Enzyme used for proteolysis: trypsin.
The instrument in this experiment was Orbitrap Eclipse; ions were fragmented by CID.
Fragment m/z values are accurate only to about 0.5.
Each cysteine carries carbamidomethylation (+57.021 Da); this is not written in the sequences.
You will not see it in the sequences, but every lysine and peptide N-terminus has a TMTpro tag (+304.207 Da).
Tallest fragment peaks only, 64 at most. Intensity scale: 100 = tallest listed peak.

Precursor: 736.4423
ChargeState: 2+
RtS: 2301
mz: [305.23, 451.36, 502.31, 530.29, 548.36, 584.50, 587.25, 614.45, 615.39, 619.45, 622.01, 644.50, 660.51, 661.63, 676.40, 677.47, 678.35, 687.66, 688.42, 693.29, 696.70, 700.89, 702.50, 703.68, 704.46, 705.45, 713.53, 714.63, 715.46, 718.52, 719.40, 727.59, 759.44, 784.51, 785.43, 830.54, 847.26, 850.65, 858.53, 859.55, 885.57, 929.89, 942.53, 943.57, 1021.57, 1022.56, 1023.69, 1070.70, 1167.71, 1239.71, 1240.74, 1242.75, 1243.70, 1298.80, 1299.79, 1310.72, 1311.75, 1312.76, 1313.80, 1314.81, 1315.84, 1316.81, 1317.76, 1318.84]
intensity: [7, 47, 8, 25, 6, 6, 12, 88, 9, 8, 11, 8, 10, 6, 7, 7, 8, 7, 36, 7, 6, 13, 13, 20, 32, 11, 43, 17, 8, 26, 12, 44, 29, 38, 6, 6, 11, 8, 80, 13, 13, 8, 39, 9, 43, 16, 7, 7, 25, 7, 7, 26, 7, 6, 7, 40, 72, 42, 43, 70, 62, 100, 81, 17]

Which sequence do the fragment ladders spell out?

The 2+ precursor ion, m/z 736.4423, has neutral mass 1470.870 Da.

Series: y; read from: C-terminus; start: water plus a proton (19.018):
y1 451.36: +432.34 = K(+304.21)
y2 614.45: +163.09 = Y
y3 713.53: +99.08 = V
y4 784.51: +70.98 = A
y5 885.57: +101.06 = T
y6 942.53: +56.96 = G
y7 1070.70: +128.17 = Q
MH+ exceeds the last y ion by 401.18, corresponding to P with the terminal +304.21

b ions: N-terminus first, starting mass one proton (1.007):
b2 530.29: +529.28 = a gap (could be P + Q, after taking off the terminal +304.21, in either order)
b3 587.25: +56.96 = G
b4 688.42: +101.17 = T
b5 759.44: +71.02 = A
b6 858.53: +99.09 = V
b7 1021.57: +163.04 = Y
Last b ion to whole peptide (MH+, less water): 432.30 = K(+304.21)

It matches PQGTAVYK, which is 1470.869 Da by calculation.

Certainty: almost certain
Peak identities:
614.45: y2
858.53: b6
451.36: y1
727.59: precursor-H2O++
1021.57: b7
713.53: y3
942.53: y6
784.51: y4
688.42: b4
759.44: b5
530.29: b2
714.63: y3 13C
1022.56: b7 13C
859.55: b6 13C
885.57: y5
587.25: b3
943.57: y6 13C
615.39: y2 13C
502.31: a2
1070.70: y7
785.43: y4 13C
830.54: a6